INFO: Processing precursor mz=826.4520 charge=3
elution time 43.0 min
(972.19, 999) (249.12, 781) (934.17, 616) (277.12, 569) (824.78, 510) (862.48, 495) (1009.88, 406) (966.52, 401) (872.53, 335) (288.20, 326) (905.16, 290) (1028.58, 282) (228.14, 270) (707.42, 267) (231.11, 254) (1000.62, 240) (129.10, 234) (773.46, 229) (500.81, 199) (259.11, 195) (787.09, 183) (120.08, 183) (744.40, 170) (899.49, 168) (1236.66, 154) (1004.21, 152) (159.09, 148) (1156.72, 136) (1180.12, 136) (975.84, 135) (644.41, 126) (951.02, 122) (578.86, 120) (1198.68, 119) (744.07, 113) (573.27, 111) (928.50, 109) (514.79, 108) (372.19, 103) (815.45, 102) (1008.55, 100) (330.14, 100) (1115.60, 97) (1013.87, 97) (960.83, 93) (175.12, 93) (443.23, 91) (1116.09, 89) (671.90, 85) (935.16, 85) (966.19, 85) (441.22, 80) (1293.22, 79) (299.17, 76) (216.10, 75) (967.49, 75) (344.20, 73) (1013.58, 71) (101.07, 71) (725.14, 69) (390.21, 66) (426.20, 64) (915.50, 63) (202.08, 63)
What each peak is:
a2: 101.07
y1-H2O: 129.10
Imm-W: 159.09
b3: 228.14
b4: 299.17
y9(2+): 514.79
y16(2+): 915.50
y17(2+): 1008.55
y9: 1028.58
y11: 1198.68
Plausible peptides:
  AGVAYWINQYLGLPVENQVSKK: 0.90
PTMs: none; Formula: C115H177N29O32; Calculated mass: 2476.3114 Da; Intensity explained: 12%; Protein match: HMGL-like domain protein (DVU_0398, Q72F17); Residues: 389-410; Organism: Nitratidesulfovibrio vulgaris; Precursor neutral mass: 2476.334 Da; Stretches of unproven order: A1-V3, I7-L11, G12-L13, P14-K22
Looks chimeric with: EFINSQLLETLDRDTDAWGVKVEKVELR, charge 4, m/z 826.69; its peaks: y1 175.12, b2 277.12, y2 288.20, b3 390.21, y5 644.41, y6 773.46, y7 872.53, y8 1000.62

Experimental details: The study's record names Nitratidesulfovibrio vulgaris str. Hildenborough and Methanococcus maripaludis S2. Recorded for this sample: material: whole cells; medium: CCMA medium, anaerobic, 37 °C; time: stationary phase. The enzyme used for digestion was trypsin. Recorded with HCD fragmentation (instrument: Orbitrap Exploris 480).